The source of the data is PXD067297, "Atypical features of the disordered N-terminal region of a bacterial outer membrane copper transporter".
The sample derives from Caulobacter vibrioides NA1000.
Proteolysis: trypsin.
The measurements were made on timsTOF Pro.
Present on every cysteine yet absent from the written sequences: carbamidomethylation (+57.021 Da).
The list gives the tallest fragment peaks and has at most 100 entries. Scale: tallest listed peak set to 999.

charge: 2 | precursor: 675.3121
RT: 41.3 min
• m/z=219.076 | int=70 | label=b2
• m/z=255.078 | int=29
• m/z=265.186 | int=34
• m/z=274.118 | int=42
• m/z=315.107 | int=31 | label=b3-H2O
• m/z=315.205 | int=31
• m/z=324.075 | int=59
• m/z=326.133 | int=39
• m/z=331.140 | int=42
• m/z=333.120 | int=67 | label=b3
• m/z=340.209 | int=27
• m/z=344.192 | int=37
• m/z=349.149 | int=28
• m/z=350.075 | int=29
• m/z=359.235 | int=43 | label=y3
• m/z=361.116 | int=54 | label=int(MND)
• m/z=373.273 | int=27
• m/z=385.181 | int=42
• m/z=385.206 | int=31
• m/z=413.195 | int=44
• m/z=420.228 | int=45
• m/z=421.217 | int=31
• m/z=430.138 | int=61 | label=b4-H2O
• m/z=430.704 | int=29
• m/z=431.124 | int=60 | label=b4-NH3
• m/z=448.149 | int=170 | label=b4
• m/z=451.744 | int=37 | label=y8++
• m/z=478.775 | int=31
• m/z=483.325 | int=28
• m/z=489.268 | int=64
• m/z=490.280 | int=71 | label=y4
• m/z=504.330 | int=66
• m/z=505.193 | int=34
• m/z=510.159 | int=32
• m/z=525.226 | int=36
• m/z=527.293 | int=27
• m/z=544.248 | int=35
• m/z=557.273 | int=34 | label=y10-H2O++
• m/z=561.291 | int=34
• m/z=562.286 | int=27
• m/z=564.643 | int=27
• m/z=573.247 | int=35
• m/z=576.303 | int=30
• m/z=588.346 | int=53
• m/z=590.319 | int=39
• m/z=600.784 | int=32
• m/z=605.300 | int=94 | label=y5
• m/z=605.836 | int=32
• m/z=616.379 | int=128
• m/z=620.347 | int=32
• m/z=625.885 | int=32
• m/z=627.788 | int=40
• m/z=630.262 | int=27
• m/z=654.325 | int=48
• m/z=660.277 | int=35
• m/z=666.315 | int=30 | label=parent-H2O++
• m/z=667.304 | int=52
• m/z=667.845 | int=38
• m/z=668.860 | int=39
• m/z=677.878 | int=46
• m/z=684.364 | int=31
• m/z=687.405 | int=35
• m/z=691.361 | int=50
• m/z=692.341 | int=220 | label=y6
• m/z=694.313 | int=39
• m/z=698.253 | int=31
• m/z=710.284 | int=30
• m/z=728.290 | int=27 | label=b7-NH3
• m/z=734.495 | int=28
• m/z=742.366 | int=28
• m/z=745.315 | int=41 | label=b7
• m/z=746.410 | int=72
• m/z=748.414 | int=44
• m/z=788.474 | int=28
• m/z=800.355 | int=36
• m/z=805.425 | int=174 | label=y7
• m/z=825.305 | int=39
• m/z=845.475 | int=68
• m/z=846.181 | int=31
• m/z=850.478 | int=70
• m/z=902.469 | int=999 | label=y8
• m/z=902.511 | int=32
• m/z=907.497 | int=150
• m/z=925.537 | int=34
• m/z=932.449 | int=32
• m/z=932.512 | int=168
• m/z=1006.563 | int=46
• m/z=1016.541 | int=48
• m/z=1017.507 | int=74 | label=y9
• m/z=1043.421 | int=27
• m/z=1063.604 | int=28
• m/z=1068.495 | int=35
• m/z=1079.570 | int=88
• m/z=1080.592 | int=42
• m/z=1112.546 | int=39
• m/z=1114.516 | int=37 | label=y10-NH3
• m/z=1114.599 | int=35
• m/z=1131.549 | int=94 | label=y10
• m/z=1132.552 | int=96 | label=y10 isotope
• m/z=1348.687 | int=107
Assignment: SMNDPLSDMIAR
Estimated confidence: 99%
Other contenders: none
Explained intensity: 43%
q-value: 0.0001
Measured neutral mass: 1348.610 Da